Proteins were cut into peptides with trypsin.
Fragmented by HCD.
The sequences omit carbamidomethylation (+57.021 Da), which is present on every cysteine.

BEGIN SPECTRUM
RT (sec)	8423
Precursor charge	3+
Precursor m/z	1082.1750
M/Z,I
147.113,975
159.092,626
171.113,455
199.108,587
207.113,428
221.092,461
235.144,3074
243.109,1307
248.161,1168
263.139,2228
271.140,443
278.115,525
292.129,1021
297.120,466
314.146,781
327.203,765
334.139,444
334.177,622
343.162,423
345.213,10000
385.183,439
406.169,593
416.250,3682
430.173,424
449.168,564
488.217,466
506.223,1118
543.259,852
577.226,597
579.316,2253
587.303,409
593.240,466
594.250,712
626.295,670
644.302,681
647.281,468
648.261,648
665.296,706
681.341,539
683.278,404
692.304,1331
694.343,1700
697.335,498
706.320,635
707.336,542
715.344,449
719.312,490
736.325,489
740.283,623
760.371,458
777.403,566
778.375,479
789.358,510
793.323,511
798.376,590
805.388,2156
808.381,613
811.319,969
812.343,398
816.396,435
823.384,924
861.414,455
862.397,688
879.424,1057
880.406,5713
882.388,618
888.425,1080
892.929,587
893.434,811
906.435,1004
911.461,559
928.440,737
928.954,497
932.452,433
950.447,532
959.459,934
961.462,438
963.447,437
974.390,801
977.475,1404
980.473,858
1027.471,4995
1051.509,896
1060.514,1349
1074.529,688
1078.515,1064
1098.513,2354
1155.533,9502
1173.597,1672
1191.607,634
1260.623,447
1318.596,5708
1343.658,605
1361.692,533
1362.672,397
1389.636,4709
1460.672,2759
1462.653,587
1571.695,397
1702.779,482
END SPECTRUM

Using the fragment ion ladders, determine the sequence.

A neutral mass of 3243.503 Da follows from the precursor at m/z 1082.1750 with charge 3+.

The y-ion series, read from the C-terminus, with a start of 19.018 (water plus a proton):
y1 147.113: +128.095 = K
y2 248.161: +101.048 = T
y3 345.213: +97.052 = P
y4 416.250: +71.037 = A
y5 579.316: +163.066 = Y
y6 694.343: +115.027 = D
y7 823.384: +129.041 = E
y8 880.406: +57.022 = G
y9 1027.471: +147.065 = F
y10 1098.513: +71.042 = A
y11 1155.533: +57.020 = G
y12 1318.596: +163.063 = Y
y13 1389.636: +71.040 = A
y14 1460.672: +71.036 = A
y16 1702.779: +242.107 = possibly E + L/I, or N + Q (order not shown)
Spacing between the final y ion and MH+: 1541.73 = unidentified residues

b series read N-terminus first; origin at a proton (1.007):
b2 263.139: +262.132 = possibly V + Y (order not shown)
b3 334.177: +71.038 = A
b5 506.223: +172.046 = possibly D + G (order not shown)
b6 692.304: +186.081 = W
b7 805.388: +113.084 = L/I
b8 906.435: +101.047 = T
b9 977.475: +71.040 = A
b10 1078.515: +101.040 = T
b11 1191.607: +113.092 = L/I

From b 1191.607, y 1702.779 and the neutral mass: 351.13 = unidentified residues

From these steps alone: <gap 262.132>A<gap 172.046>WLTATL<gap 351.13><gap 242.107>AAYGAFGEDYAPTK. Any L could be I.

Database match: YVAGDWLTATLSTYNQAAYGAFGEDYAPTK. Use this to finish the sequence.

262.132: YV, 262.132 by calculation
172.046: GD, 172.048 by calculation
351.13: STY, 351.143 by calculation
242.107: NQ, 242.102 by calculation
Calculated mass 3243.504 Da; observed 3243.503 Da.

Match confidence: 99%
Fragment annotation: y1 at 147.113; imm(W) at 159.092; internal VA at 171.113; internal PT at 199.108; internal YG at 221.092; a2 at 235.144; internal NQ at 243.109; y2 at 248.161; b2 at 263.139; internal QAA at 271.140; internal YN at 278.115; internal AYG at 292.129; internal NQA at 314.146; y3-H2O at 327.203; internal FGE at 334.139; b3 at 334.177; internal VAGD at 343.162; y3 at 345.213; internal NQAA at 385.183; y4 at 416.250; internal AGDW at 430.173; internal FGED at 449.168; b5-H2O at 488.217; b5 at 506.223; y5 at 579.316; b6 at 692.304; y6 at 694.343; b7 at 805.388; y7 at 823.384; y8-H2O at 862.397; y8 at 880.406; b8-H2O at 888.425; b8 at 906.435; b9-H2O at 959.459; b9 at 977.475; y9 at 1027.471; b10-H2O at 1060.514; b10 at 1078.515; y10 at 1098.513; y11 at 1155.533; b11-H2O at 1173.597; b11 at 1191.607; b12-H2O at 1260.623; y12 at 1318.596; y13 at 1389.636; y14 at 1460.672; y15-NH3 at 1571.695; y16 at 1702.779